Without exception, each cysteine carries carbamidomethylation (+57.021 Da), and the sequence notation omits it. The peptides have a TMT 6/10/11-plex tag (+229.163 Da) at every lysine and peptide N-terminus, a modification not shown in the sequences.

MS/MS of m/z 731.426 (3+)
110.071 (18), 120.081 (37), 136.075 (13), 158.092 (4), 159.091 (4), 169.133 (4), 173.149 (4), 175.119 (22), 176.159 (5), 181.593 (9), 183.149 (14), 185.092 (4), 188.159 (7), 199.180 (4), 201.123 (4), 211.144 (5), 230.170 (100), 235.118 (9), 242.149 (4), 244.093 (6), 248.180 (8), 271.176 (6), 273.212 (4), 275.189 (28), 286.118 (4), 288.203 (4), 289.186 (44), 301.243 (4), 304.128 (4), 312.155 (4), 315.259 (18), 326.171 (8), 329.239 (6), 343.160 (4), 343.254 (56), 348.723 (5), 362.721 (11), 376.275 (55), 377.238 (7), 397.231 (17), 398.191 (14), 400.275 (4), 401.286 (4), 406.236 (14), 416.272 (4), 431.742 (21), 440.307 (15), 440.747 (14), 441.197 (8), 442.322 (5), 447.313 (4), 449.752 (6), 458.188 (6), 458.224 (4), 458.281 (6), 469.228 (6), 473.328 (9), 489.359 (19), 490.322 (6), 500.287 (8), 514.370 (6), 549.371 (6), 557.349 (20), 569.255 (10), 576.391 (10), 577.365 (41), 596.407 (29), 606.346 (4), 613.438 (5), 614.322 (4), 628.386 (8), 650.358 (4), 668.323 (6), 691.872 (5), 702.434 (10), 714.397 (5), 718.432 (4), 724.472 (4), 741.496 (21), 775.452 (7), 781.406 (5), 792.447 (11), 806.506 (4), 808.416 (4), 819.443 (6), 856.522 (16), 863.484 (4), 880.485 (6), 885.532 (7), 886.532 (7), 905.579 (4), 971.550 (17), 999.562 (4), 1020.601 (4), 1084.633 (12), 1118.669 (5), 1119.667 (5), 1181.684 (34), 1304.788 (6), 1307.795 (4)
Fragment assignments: tag ion = 230.17; b1 = 343.25; b3^2+ = 289.19; b3 = 577.37; imm F = 120.08; y10 = 1181.68; y5-NH3 = 596.41; y1 = 175.12; y6 = 741.50; a1 = 315.26; imm H = 110.07; b5-H2O^2+ = 397.23; y8 = 971.55; y7 = 856.52; b2 = 440.31; b6-H2O^2+ = 440.75; b5^2+ = 406.24; int LP-CO = 183.15; y9 = 1084.63; b4^2+ = 362.72; int PLDDQ = 569.26; int PH = 235.12; int PLDD = 441.20; int PLD = 326.17; a3 = 549.37; int DDQV = 458.19; int DQ = 244.09; b6^2+ = 449.75; y2-NH3 = 271.18; y4 = 514.37; b6-H2O = 880.49; int PLDDQV = 668.32; y5 = 613.44; b12-H2O^2+ = 781.41; int LP = 211.14; y2 = 288.20; int SL = 201.12; y3 = 401.29; y1-NH3 = 158.09; y6-NH3 = 724.47; int DQV = 343.16
Likeliest peptide: IPHFSSLPLDDQVILLR
Certainty: 0.99
Chemical formula: C99[13C]4H167N24[15N]O27
Calculated mass: 2191.2568 Da
Explained intensity: 60%
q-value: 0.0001
Protein match: Retinoid X receptor beta (RXRB, O97864)
Residues: 31-47
Measured neutral mass: 2191.256 Da

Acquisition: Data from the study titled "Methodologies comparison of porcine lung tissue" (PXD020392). Sampled organism(s): Sus scrofa domesticus. Sample details: material: lung tissue; tmt mix: control and hydrogen sulfide inhalation lung samples; fraction: fraction 4. Proteolysis: trypsin. Note that the data were acquired on Orbitrap Fusion Lumos with HCD fragmentation.